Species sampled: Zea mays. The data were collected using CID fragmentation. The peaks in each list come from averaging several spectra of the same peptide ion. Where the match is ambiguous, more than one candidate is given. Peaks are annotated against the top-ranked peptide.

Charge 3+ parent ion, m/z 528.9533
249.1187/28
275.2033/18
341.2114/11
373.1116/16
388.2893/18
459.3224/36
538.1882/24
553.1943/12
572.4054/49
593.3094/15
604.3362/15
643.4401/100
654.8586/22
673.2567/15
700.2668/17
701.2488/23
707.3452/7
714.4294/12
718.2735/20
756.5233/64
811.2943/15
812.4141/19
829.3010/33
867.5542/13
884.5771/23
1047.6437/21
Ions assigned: 643.4401: y6 | 756.5233: y7 | 572.4054: y5 | 459.3224: y4 | 829.3010: b6 | 249.1187: a2 | 538.1882: b4 | 701.2488: b5 | 884.5771: y8 | 654.8586: y11++ | 1047.6437: y9 | 275.2033: y2 | 388.2893: y3 | 673.2567: a5 | 811.2943: b6-H2O | 604.3362: y10++ | 867.5542: y8-NH3 | 553.1943: internal TC[Carbamidomethyl]YQ
Proposed sequence: FETC[Carbamidomethyl]YQIALAIKK
Chance of being right: 99%
Also possible: n/a
Calculated mass: 1583.8382 Da
Backbone bonds with an ion: 10 of 12
Order not shown by the fragments: F1-E2